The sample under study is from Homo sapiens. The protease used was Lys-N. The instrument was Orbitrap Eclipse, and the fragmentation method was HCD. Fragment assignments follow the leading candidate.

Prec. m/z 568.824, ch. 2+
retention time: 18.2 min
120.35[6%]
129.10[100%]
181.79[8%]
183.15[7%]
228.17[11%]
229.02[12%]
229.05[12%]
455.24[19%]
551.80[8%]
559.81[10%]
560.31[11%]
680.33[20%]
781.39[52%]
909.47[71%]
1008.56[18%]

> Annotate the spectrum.
b2 228.17, y7^2 455.24, precursor-H2O^2 559.81, precursor-NH3^2 560.31, y5 680.33, y6 781.39, y7 909.47, y8 1008.56

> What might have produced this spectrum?
KVKTIYRND
ID confidence: fairly high, 95%
Competing matches: none found

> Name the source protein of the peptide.
Ras-related protein Rab-3A (RAB3A, P20336), residues 60 to 68.